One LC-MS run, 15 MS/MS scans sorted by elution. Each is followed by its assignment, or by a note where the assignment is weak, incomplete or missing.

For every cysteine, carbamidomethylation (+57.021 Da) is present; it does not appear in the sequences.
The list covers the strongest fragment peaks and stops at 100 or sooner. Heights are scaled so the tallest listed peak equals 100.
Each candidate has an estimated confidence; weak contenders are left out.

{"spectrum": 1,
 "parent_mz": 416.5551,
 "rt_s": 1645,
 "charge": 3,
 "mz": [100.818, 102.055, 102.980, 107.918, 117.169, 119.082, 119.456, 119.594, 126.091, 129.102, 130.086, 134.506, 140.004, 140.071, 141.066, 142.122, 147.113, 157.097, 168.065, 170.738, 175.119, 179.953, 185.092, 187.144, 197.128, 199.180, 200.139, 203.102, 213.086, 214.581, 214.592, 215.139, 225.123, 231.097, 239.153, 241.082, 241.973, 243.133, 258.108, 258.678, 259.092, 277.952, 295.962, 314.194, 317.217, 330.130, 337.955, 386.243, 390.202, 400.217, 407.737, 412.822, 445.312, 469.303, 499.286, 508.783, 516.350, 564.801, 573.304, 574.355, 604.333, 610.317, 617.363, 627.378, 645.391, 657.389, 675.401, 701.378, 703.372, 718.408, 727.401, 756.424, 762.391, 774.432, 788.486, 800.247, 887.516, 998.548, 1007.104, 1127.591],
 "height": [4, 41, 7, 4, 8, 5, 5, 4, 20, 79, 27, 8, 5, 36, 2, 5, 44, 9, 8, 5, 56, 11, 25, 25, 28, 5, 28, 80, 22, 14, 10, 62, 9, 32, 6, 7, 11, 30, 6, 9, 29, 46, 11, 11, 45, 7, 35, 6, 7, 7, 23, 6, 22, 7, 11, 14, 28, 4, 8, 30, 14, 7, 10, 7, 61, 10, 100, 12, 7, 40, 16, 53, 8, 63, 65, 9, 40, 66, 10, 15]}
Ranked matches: {"TEELEEAKK[Acetyl]K isolated at M+1": 0.95}
Modified residues: acetylation on K9; Formula: C53H91N13O21
Assignments: 203.102 a2 | 129.102 y1-H2O | 998.548 y8-H2O | 774.432 y6 | 645.391 y5 | 756.424 y6-H2O | 317.217 y2 | 147.113 y1 | 102.055 Imm-E | 887.516 y7 | 231.097 b2 | 516.350 y4 | 130.086 y1-NH3 | 445.312 y3 | 213.086 b2-H2O | 126.091 Imm-K(ac)-NH3 | 1127.591 y9-H2O | 508.783 y8(2+) | 314.194 y5-H2O(2+) | 499.286 internal EAKK[Acetyl] | 258.678 y4(2+) | 573.304 y9(2+) | 627.378 y5-H2O | 330.130 internal EEA

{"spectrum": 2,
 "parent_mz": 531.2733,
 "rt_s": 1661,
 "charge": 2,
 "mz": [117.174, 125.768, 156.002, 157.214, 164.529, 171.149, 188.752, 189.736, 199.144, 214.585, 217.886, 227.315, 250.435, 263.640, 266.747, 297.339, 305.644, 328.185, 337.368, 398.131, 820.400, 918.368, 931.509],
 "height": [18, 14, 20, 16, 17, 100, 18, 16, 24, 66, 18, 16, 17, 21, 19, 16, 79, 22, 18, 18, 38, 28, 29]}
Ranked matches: no reliable match

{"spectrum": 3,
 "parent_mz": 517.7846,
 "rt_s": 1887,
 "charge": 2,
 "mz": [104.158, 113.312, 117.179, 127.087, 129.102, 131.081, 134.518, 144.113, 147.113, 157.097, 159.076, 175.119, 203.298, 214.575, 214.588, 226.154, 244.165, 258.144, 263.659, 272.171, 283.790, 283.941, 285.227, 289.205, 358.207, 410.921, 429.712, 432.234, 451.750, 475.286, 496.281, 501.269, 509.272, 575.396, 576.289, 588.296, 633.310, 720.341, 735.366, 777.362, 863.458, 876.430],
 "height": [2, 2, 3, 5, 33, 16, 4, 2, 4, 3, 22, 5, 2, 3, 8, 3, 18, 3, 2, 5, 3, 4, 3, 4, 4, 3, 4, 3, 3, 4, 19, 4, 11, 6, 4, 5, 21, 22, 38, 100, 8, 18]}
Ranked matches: {"K[Acetyl]KFTENPK isolated at M+1": 0.85}
Modified residues: acetylation on K1; Formula: C47H76N12O14; Protein: Hydroxyacyl-coenzyme A dehydrogenase, mitochondrial (Hadh, Q61425); Protein positions: 80-87; Protein's organism: Mus musculus
Assignments: 735.366 y6 | 129.102 y1-H2O | 244.165 y2 | 863.458 y7 | 588.296 y5 | 147.113 y1 | 358.207 y3 | 432.234 y7(2+) | 226.154 y2-H2O

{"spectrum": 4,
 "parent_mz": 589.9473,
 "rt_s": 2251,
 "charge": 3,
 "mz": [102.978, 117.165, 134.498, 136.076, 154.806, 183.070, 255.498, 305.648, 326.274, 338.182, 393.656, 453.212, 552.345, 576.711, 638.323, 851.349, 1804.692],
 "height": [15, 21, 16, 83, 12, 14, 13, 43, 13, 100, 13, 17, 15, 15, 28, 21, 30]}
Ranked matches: {"ITHTGQVYDEK[Acetyl]DYR isolated at M+1": 0.60}
Assignments: 338.182 y2 | 136.076 Imm-Y | 638.323 b6 | 453.212 y3

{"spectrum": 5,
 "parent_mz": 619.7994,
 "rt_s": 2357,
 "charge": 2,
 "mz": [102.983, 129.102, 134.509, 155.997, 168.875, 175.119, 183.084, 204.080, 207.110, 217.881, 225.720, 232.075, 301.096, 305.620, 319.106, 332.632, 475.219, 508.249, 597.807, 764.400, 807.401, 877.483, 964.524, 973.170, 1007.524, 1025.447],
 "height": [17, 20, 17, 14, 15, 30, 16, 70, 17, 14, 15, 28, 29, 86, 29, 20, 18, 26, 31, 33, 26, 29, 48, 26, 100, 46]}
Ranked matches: {"CASIQ[Deamidated]K[Acetyl]FGER": 0.50}
Assignments: 1007.524 y8 | 204.080 a2 | 175.119 y1 | 319.106 b3 | 301.096 b3-H2O | 232.075 b2 | 807.401 y6 | 508.249 y4

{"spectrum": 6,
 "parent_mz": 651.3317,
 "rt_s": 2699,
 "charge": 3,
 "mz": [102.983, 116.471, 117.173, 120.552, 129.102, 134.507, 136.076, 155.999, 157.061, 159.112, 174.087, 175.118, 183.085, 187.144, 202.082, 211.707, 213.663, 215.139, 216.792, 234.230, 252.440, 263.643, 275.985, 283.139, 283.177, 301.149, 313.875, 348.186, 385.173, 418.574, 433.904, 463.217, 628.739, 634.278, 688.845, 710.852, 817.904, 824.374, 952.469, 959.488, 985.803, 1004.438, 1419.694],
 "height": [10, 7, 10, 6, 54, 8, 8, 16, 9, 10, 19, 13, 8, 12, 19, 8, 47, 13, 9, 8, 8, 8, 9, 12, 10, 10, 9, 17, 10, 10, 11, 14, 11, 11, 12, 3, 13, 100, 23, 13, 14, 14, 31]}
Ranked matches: {"NSVTLQWK[Acetyl]KPTYDGGSK isolated at M+1": 0.85}
Modified residues: acetylation on K8; Formula: C87H135N23O28; Protein: Titin (Ttn, A2ASS6); Protein positions: 24242-24258; Protein's organism: Mus musculus
Assignments: 824.374 y8 | 129.102 y1-H2O | 1419.694 y12-NH3 | 952.469 y9 | 202.082 b2 | 174.087 a2 | 348.186 y4 | 463.217 y5 | 283.139 b3-H2O | 385.173 b4-NH3 | 301.149 b3 | 136.076 Imm-Y

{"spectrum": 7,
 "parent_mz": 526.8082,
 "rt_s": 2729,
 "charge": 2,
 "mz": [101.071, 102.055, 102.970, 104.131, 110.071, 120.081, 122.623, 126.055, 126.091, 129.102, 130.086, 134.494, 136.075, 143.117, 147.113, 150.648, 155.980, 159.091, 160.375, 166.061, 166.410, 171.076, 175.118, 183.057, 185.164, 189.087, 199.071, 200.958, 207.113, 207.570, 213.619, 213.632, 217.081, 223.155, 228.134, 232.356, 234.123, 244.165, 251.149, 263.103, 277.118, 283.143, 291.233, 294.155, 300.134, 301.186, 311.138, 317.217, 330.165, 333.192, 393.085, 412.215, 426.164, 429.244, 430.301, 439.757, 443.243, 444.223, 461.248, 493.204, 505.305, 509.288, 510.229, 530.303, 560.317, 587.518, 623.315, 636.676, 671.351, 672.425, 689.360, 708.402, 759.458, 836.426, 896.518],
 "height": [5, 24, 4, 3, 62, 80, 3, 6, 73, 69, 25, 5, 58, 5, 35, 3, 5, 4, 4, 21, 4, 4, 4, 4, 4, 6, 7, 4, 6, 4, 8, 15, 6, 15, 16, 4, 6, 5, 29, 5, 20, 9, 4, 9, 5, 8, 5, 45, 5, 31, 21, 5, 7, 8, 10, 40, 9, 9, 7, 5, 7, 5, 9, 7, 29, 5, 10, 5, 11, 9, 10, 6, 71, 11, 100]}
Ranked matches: {"IHELEK[Acetyl]IK isolated at M+1": 0.25}
Assignments: 126.091 Imm-K(ac)-NH3 | 129.102 y1-H2O | 110.071 Imm-H | 147.113 y1 | 251.149 b2 | 130.086 y1-NH3 | 102.055 Imm-E | 223.155 a2 | 430.301 y3 | 672.425 y5 | 461.248 y7-NH3(2+) | 143.117 Imm-K(ac)

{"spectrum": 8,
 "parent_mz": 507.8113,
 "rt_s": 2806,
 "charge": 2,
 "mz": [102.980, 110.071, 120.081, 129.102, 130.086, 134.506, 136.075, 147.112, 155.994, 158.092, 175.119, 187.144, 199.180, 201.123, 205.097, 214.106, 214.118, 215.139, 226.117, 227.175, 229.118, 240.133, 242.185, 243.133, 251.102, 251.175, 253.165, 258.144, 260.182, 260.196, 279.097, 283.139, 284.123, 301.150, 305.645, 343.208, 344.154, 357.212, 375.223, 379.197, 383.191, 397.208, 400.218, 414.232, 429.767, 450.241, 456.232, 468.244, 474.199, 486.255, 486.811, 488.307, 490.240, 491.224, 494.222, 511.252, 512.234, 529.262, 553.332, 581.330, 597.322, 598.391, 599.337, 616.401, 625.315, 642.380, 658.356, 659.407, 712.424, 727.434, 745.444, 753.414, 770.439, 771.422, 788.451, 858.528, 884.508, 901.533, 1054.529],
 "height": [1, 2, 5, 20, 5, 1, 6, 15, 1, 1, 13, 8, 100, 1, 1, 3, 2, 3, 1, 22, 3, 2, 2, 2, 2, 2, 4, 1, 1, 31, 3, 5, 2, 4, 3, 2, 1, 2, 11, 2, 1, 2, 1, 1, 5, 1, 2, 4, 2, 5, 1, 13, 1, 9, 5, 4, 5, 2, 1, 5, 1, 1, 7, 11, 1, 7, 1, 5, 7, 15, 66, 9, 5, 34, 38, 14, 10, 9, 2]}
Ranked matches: {"LIEK[Carbamyl]LDIK": 0.90}
Modified residues: carbamylation on K4; Formula: C46H83N11O14; Protein: Elongation factor 2 (Eef2, P58252); Protein positions: 315-322; Protein's organism: Mus musculus
Assignments: 199.180 a2 | 788.451 y6 | 771.422 y6-NH3 | 260.196 y2 | 227.175 b2 | 129.102 y1-H2O | 147.112 y1 | 488.307 y4 | 375.223 y3 | 884.508 y7-NH3 | 901.533 y7 | 642.380 y5-NH3 | 659.407 y5 | 130.086 y1-NH3 | 770.439 y6-H2O | 283.139 internal EK[Carbamyl]-H2O | 301.150 internal EK[Carbamyl] | 229.118 internal LD | 215.139 internal IE-CO | 529.262 internal EK[Carbamyl]LD | 242.185 y2-H2O | 243.133 internal IE | 357.212 y3-H2O | 414.232 internal IEK[Carbamyl] | 201.123 internal LD-CO | 400.218 internal K[Carbamyl]LD

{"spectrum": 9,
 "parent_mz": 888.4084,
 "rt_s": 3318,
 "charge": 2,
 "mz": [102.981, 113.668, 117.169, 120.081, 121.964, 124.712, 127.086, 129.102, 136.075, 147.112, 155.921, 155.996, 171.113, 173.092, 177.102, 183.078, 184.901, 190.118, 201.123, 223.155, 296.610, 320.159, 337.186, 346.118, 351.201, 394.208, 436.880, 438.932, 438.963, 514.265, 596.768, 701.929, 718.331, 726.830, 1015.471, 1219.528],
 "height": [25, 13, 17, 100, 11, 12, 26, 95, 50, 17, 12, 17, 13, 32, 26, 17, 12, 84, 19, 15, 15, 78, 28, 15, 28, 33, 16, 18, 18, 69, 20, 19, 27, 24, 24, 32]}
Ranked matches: {"IK[Acetyl]NCAMADESVYGFK isolated at M+1": 0.70}
Assignments: 120.081 Imm-F | 129.102 y1-H2O | 320.159 internal VYG | 514.265 y4 | 136.075 Imm-Y | 351.201 y3 | 1015.471 y9 | 147.112 y1 | 346.118 internal NCA

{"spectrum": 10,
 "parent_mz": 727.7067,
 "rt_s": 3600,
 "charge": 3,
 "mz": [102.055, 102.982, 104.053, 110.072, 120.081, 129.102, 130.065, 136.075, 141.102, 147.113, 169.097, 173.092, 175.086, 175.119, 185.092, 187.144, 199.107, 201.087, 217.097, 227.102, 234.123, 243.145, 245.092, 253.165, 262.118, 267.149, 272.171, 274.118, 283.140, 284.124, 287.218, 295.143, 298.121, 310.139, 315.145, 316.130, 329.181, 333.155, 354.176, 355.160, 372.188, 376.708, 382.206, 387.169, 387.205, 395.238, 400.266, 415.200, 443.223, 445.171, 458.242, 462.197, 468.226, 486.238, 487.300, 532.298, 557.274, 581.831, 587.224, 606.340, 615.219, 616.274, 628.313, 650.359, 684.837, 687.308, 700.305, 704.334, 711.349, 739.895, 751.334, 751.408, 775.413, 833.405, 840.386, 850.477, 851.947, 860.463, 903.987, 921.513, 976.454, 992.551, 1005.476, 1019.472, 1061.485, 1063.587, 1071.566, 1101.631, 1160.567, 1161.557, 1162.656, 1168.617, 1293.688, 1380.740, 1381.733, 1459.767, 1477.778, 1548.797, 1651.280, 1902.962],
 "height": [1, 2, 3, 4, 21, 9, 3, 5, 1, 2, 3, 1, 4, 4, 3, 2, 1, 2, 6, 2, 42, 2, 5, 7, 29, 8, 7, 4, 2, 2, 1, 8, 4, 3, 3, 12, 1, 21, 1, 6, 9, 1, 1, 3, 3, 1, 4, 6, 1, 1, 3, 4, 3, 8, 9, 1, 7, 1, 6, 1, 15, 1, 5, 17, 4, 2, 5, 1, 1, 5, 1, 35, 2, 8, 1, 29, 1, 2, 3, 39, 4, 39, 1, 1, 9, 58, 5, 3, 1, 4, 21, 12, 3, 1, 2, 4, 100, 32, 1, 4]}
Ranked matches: {"NFAEK[Carbamyl]APSMVAAAVTYSKPR": 0.90}
Modified residues: carbamylation on K5; Formula: C96H153N27O29S; Protein: ATP synthase F(0) complex subunit g, mitochondrial (Atp5mg, Q9CPQ8); Protein positions: 7-26; Protein's organism: Mus musculus
Assignments: 1477.778 y14 | 1063.587 y10 | 234.123 a2 | 992.551 y9 | 921.513 y8 | 751.408 y6 | 850.477 y7 | 262.118 b2 | 120.081 Imm-F | 1162.656 y11 | 333.155 b3 | 650.359 y5 | 316.130 b3-NH3 | 487.300 y4 | 372.188 internal AEK[Carbamyl] | 486.238 internal PSMVA | 272.171 y2 | 557.274 internal PSMVAA | 415.200 internal PSMV | 245.092 b2-NH3 | 136.075 Imm-Y | 400.266 y3 | 1459.767 y14-H2O | 1902.962 y18-NH3 | 175.119 y1 | 462.197 b4 | 1293.688 y12 | 185.092 internal PS | 315.145 b3-H2O | 387.169 internal APSM | 104.053 Imm-M | 169.097 internal AP | 243.145 internal K[Carbamyl]A | 201.087 internal AE | 687.308 b6-NH3 | 860.463 y16(2+) | 445.171 b4-NH3 | 704.334 b6 | 616.274 b5-NH3 | 851.947 y16-NH3(2+) | 443.223 internal AEK[Carbamyl]A | 532.298 y10(2+) | 354.176 internal AEK[Carbamyl]-H2O | 173.092 internal AE-CO | 102.055 Imm-E | 581.831 y11(2+) | 141.102 internal AP-CO

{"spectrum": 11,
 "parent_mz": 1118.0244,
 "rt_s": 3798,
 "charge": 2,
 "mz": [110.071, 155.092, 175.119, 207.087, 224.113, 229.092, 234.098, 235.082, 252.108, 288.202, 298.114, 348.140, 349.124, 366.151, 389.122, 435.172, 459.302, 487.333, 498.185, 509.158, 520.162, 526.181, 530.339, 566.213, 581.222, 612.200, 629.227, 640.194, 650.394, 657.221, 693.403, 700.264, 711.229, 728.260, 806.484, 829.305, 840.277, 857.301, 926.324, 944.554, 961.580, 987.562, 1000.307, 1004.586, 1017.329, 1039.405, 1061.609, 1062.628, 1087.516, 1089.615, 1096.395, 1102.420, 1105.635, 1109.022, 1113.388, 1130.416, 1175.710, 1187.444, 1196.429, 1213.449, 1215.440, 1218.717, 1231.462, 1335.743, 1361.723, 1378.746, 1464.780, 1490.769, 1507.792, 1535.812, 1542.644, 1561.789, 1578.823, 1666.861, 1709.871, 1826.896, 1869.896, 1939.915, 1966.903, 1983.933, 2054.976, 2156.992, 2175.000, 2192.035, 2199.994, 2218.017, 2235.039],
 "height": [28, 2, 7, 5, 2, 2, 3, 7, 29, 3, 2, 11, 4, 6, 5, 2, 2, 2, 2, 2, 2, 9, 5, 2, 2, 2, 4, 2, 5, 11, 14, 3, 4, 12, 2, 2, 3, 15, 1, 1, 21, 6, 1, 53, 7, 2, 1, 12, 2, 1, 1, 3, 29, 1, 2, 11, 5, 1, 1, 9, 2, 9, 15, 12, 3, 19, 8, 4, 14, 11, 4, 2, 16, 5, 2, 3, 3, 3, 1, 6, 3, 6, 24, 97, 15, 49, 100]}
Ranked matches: {"HNNCMAECLTPTIYAK[Carbamyl]LR": 0.85}
Modified residues: carbamylation on K16; Formula: C93H151N29O29S3; Protein: Creatine kinase S-type, mitochondrial (Ckmt2, Q6P8J7); Protein positions: 60-77; Protein's organism: Mus musculus
Assignments: 2235.039 parent | 1004.586 y8 | 252.108 b2 | 1105.635 y9 | 110.071 Imm-H | 1378.746 y11 | 1578.823 y13 | 1231.462 b10 | 857.301 b7 | 693.403 y5 | 1507.792 y12 | 728.260 b6 | 1130.416 b9 | 657.221 b5 | 348.140 b3-H2O | 1218.717 y10 | 526.181 b4 | 1213.449 b10-H2O | 1017.329 b8 | 175.119 y1 | 235.082 b2-NH3 | 366.151 b3 | 1983.933 y16 | 987.562 y8-NH3 | 389.122 internal NNC | 530.339 y4 | 629.227 a5 | 711.229 b6-NH3 | 1542.644 b13 | 1490.769 y12-NH3 | 349.124 b3-NH3 | 1361.723 y11-NH3 | 1869.896 y15 | 1102.420 a9 | 288.202 y2 | 700.264 a6 | 234.098 b2-H2O | 840.277 b7-NH3 | 640.194 b5-NH3 | 1561.789 y13-NH3 | 498.185 a4 | 806.484 y6 | 1709.871 y14 | 829.305 a7 | 1113.388 b9-NH3 | 229.092 internal NN | 459.302 y3 | 224.113 a2 | 520.162 internal NNCM | 509.158 b4-NH3 | 1966.903 y16-NH3 | 1109.022 parent-H2O(2+) | 1000.307 b8-NH3

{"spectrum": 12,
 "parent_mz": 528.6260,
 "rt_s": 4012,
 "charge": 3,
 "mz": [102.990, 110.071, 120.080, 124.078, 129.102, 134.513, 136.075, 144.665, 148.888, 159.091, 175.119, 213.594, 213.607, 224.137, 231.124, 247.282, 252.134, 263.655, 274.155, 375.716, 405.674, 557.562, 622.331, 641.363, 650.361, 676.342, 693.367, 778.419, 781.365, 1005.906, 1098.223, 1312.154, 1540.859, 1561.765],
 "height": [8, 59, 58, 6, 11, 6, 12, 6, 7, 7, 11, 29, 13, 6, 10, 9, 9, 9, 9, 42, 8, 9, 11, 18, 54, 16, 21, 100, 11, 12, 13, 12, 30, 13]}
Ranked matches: {"LERLEHLAEK[Acetyl]FR isolated at M+1": 0.25}
Assignments: 778.419 b6 | 110.071 Imm-H | 120.080 Imm-F | 641.363 b5 | 622.331 b10-H2O(2+) | 175.119 y1

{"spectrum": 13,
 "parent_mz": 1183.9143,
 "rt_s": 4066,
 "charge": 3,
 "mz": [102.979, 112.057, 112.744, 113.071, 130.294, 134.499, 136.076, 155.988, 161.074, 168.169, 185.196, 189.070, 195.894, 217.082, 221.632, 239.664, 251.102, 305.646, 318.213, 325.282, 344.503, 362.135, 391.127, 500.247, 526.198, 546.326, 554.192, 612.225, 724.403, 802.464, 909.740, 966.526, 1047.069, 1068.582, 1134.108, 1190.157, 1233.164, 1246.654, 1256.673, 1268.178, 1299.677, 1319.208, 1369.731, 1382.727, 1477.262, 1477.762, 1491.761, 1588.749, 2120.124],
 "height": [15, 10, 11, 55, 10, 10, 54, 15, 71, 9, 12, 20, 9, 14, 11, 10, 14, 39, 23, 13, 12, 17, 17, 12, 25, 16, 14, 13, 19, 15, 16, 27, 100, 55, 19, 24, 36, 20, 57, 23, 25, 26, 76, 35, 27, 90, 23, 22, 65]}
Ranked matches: {"GMSDYSETTAEIEPVERLEIPDLELADDLK[Carbamyl]K": 0.35}
Assignments: 161.074 a2 | 1068.582 y18(2+) | 136.076 Imm-Y | 526.198 a5 | 1299.677 y11 | 318.213 y2 | 189.070 b2 | 724.403 internal PVERLE | 391.127 b4 | 546.326 y4 | 554.192 b5

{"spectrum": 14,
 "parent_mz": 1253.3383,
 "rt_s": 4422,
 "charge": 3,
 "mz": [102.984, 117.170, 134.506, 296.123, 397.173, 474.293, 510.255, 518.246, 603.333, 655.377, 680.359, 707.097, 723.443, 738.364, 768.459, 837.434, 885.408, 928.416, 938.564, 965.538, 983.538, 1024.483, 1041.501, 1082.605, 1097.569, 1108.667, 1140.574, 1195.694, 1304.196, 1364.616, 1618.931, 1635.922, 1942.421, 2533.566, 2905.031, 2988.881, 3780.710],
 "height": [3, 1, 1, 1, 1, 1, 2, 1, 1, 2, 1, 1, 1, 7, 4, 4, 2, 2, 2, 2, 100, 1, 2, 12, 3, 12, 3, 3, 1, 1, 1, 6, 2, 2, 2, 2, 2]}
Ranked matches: {"VKAENIIGLGLPDTTIPIECQ[Deamidated]EK[Acetyl]LVPPSVELDVK": 0.50, "VKAENIIGLGLPDTTIPIECQEK[Acetyl]LVPPSVELDVK isolated at M+1": 0.40}
Protein: Titin (Ttn, A2ASS6); Protein positions: 19271-19304; Protein's organism: Mus musculus
Assignments for the first candidate: 983.538 y9 | 1082.605 y10 | 1108.667 b11 | 1635.922 b16 | 768.459 b7 | 1195.694 y11 | 938.564 b9 | 510.255 internal PPSVE | 655.377 b6 | 603.333 y5 | 474.293 y4

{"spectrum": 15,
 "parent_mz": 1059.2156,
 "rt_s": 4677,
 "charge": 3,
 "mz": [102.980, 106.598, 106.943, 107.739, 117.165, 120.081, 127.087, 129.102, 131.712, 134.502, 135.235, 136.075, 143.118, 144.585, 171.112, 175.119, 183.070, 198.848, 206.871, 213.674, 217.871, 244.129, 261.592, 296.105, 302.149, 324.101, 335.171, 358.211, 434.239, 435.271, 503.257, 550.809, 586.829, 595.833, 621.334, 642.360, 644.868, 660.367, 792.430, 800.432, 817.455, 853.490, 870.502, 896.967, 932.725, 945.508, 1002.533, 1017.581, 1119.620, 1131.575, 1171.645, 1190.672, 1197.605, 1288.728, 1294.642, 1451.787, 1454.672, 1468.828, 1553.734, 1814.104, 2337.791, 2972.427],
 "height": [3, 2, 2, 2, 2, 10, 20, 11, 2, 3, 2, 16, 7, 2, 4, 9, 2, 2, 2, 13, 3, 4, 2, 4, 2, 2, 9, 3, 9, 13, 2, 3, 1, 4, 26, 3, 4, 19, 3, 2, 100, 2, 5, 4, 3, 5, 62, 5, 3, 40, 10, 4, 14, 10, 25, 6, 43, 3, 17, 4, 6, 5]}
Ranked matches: {"GLVDKFPLFTAVYK[Acetyl]VCYEGQPVGEFIR isolated at M+1": 0.99}
Modified residues: acetylation on K14; Formula: C150H224N34O40S; Protein: Glycerol-3-phosphate dehydrogenase [NAD(+)], cytoplasmic (Gpd1, P13707); Protein positions: 314-340; Protein's organism: Mus musculus
Assignments: 817.455 y7 | 1002.533 y9 | 1454.672 y12 | 1131.575 y10 | 621.334 y5 | 1294.642 y11 | 660.367 b6 | 1553.734 y13 | 136.075 Imm-Y | 435.271 y3 | 120.081 Imm-F | 1171.645 b11-H2O | 1288.728 b12 | 175.119 y1 | 143.118 a2 | 1451.787 b13 | 945.508 y8 | 1017.581 b9 | 870.502 b8 | 644.868 b12(2+) | 244.129 internal DK | 296.105 internal CY-CO | 171.112 b2 | 550.809 b10-H2O(2+) | 642.360 b6-H2O | 358.211 internal FPL | 800.432 y7-NH3 | 853.490 b8-NH3 | 324.101 internal CY

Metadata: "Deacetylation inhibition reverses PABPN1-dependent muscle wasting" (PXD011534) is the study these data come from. Biological source: Mus musculus. Sample conditions: genotype: PABPN1 knockdown (shRNA); extract: acetyl-lysine peptide enrichment. Protein digestion was performed with trypsin. Measured on Q Exactive.